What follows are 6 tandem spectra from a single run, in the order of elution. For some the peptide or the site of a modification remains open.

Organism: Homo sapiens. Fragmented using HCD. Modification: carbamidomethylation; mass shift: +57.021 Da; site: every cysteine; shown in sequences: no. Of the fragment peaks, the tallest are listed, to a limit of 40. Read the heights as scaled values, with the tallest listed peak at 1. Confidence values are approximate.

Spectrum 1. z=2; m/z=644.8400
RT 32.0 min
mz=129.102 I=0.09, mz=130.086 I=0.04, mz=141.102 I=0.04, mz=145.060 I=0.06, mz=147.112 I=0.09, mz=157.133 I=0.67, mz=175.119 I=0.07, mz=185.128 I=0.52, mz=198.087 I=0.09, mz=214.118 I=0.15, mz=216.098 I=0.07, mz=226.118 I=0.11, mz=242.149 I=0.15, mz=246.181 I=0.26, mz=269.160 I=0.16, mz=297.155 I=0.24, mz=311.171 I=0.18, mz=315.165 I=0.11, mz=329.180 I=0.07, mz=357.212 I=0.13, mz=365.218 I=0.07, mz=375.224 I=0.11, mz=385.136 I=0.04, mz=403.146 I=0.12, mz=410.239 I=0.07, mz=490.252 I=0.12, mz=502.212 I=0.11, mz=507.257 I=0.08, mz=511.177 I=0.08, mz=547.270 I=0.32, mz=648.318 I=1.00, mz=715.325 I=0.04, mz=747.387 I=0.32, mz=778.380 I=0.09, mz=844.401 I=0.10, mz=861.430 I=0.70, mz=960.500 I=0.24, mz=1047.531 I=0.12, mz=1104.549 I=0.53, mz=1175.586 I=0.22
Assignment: IAGSVNVTGDEVK
Confidence: very high
Runners-up: none close
Elemental formula: C54H93N15O21
Theoretical neutral mass: 1287.6670 Da
Bond coverage: 12 of 12
Protein match: Fructose-1,6-bisphosphatase isozyme 2 (FBP2, O00757)
Neutral mass: 1287.665 Da
Assignments: y1-H2O at 129.102, y1-NH3 at 130.086, GS internal at 145.060, y1 at 147.112, a2 at 157.133, b2 at 185.128, AGS-H2O internal at 198.087, VN internal at 214.118, AGS internal at 216.098, b3 at 242.149, y2 at 246.181, NVT-H2O internal at 297.155, b4-H2O at 311.171, NVT internal at 315.165, b4 at 329.180, y3-H2O at 357.212, y3 at 375.224, TGDE internal at 403.146, b5-H2O at 410.239, y4 at 490.252, y5 at 547.270, y6 at 648.318, y7 at 747.387, y8-NH3 at 844.401, y8 at 861.430, y9 at 960.500, y10 at 1047.531, y11 at 1104.549, y12 at 1175.586

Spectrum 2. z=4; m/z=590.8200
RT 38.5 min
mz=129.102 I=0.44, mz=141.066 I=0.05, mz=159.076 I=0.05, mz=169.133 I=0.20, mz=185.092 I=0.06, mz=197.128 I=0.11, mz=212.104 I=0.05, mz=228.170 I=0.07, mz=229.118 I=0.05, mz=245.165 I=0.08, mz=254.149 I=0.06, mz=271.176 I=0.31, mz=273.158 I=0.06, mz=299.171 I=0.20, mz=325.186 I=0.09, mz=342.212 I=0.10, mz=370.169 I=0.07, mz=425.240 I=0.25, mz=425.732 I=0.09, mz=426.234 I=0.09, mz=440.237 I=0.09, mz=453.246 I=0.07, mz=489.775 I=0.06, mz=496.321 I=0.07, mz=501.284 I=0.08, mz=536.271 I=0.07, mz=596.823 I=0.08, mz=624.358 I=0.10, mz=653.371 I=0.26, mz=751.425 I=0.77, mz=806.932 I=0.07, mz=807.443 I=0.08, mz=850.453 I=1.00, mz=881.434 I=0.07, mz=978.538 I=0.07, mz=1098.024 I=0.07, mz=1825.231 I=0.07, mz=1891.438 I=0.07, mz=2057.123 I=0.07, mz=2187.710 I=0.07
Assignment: AGGLATTGTQ(+0.98)PVLDVKPEAIHQR
Confidence: low
Runners-up: AGGLATTGTQPVLDVKPEAIHQR via the M+1 peak (very low)
Protein match: Fructose-1,6-bisphosphatase isozyme 2 (FBP2, O00757)
Neutral mass: 2359.251 Da
Assignments (first sequence): TG-H2O internal at 141.066, TG internal at 159.076, PV-CO internal at 169.133, PV internal at 197.128, VK internal at 228.170, LD internal at 229.118, a4 at 271.176, b4 at 299.171, PVLD internal at 425.240, y7++ at 425.732, KPEA internal at 426.234, y3 at 440.237, b6-H2O at 453.246, y8++ at 489.775, y13+++ at 501.284, y10++ at 596.823, y5 at 624.358, y11++ at 653.371, y13++ at 751.425, y14-H2O++ at 806.932, y14-NH3++ at 807.443, y7 at 850.453, y8 at 978.538

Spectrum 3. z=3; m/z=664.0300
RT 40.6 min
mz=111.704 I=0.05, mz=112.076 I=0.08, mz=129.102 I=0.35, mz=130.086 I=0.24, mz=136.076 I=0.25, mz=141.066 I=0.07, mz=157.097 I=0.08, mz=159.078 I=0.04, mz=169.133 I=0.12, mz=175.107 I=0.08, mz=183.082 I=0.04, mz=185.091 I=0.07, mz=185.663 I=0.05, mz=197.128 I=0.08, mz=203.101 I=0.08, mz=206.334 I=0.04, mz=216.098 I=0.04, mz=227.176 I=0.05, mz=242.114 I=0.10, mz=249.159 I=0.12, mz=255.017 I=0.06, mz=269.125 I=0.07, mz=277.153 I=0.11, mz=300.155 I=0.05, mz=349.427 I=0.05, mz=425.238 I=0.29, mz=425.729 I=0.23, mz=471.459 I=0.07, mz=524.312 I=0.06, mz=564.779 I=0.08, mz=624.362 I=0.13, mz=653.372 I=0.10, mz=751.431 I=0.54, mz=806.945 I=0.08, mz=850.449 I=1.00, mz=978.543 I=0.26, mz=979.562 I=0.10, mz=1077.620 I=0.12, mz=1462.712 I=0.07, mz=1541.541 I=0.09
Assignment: TTGTQPVLDVKPEAIHQR
Confidence: high
Runners-up: none close
Elemental formula: C86H144N26O28
Theoretical neutral mass: 1989.0643 Da
Bond coverage: 7 of 17
Protein match: Fructose-1,6-bisphosphatase isozyme 2 (FBP2, O00757)
Neutral mass: 1989.068 Da
Assignments: TG-H2O internal at 141.066, TG internal at 159.078, PV-CO internal at 169.133, a2 at 175.107, b2-H2O at 185.091, PV internal at 197.128, b2 at 203.101, b3-H2O at 242.114, PVLD internal at 425.238, y7++ at 425.729, PVLDV internal at 524.312, y5 at 624.362, y11++ at 653.372, y13++ at 751.431, y14-NH3++ at 806.945, y7 at 850.449, y8 at 978.543, y9 at 1077.620

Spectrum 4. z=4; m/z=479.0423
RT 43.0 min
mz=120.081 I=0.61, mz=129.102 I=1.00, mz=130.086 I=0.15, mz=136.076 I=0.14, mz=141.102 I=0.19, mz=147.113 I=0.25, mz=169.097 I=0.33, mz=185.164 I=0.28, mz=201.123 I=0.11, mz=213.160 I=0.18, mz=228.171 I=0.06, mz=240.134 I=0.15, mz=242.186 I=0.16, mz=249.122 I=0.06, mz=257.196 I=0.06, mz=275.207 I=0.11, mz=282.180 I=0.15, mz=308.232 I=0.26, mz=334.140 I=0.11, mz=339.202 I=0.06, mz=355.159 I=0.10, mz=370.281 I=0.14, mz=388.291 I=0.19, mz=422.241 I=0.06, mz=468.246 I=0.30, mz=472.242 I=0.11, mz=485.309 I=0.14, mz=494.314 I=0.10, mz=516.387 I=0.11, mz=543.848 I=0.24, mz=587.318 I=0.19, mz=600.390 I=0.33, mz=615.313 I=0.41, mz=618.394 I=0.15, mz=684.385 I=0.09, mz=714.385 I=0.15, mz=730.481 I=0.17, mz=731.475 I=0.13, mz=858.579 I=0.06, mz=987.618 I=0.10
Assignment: PALGEFVLVEKDVKIKK
Confidence: very high
Runners-up: none close
Elemental formula: C90H153N21O24
Theoretical neutral mass: 1912.1397 Da
Bond coverage: 15 of 16
Protein match: Fructose-1,6-bisphosphatase isozyme 2 (FBP2, O00757)
Neutral mass: 1912.140 Da
Assignments: imm. F at 120.081, y1-H2O at 129.102, y1-NH3 at 130.086, a2 at 141.102, y1 at 147.113, b2 at 169.097, VL-CO internal at 185.164, VL internal at 213.160, VK internal at 228.171, KI internal at 242.186, y2-H2O at 257.196, y2 at 275.207, b3 at 282.180, y5++ at 308.232, GEF internal at 334.140, b4 at 339.202, y3-H2O at 370.281, y3 at 388.291, b5 at 468.246, VEKD internal at 472.242, y8-H2O++ at 485.309, y8++ at 494.314, y4 at 516.387, y9++ at 543.848, a6 at 587.318, y10++ at 600.390, b6 at 615.313, b7 at 714.385, y6 at 730.481, y7 at 858.579, y8 at 987.618

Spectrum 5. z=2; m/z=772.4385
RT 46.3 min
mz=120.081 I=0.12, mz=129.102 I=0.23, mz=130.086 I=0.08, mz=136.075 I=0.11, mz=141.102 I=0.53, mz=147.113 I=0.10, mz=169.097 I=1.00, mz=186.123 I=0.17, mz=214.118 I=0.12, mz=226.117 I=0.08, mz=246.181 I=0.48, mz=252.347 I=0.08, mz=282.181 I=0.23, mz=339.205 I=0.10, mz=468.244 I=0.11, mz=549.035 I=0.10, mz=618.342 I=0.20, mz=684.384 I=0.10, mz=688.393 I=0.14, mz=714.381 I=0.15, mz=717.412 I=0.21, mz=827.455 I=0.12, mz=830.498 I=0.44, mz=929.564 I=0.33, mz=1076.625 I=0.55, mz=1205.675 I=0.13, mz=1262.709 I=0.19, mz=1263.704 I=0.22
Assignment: PALGEFVLVEKDVK
Confidence: very high
Runners-up: none close
Elemental formula: C72H118N16O21
Theoretical neutral mass: 1542.8657 Da
Bond coverage: 10 of 13
Protein match: Fructose-1,6-bisphosphatase isozyme 2 (FBP2, O00757)
Neutral mass: 1542.862 Da
Assignments: imm. F at 120.081, y1-H2O at 129.102, y1-NH3 at 130.086, a2 at 141.102, y1 at 147.113, b2 at 169.097, y2 at 246.181, b3 at 282.181, b4 at 339.205, b5 at 468.244, y5 at 618.342, y12++ at 688.393, b7 at 714.381, y6 at 717.412, b8 at 827.455, y7 at 830.498, y8 at 929.564, y9 at 1076.625, y10 at 1205.675, y11 at 1262.709, y11 13C at 1263.704

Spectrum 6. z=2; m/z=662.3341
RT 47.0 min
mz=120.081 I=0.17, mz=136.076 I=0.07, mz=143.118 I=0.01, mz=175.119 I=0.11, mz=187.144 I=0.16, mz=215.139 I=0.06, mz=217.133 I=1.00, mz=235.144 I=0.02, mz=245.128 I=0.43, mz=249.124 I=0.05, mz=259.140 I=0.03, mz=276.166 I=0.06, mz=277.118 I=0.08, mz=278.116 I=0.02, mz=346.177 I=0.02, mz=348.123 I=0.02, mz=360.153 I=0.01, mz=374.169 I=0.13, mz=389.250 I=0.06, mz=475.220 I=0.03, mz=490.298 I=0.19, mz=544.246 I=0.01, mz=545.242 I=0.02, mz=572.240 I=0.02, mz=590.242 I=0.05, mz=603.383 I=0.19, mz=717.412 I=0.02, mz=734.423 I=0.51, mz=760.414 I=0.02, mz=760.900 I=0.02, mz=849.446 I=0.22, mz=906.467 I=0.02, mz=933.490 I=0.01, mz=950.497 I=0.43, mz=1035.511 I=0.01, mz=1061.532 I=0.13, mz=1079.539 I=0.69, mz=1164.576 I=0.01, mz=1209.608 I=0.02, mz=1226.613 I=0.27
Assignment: PFETDMLTLTR
Confidence: very high
Runners-up: none close
Elemental formula: C58H94N14O19S
Theoretical neutral mass: 1322.6540 Da
Bond coverage: 10 of 10
Protein match: Fructose-1,6-bisphosphatase isozyme 2 (FBP2, O00757)
Neutral mass: 1322.654 Da
Assignments: imm. F at 120.081, y1 at 175.119, LT-CO internal at 187.144, LT internal at 215.139, a2 at 217.133, b2 at 245.128, FE-CO internal at 249.124, y2-NH3 at 259.140, y2 at 276.166, FE internal at 277.118, a3 at 346.177, TDM internal at 348.123, b3 at 374.169, y3 at 389.250, b4 at 475.220, y4 at 490.298, b5-H2O at 572.240, b5 at 590.242, y5 at 603.383, y6 at 734.423, y7 at 849.446, y8 at 950.497, y9-H2O at 1061.532, y9 at 1079.539, y10 at 1226.613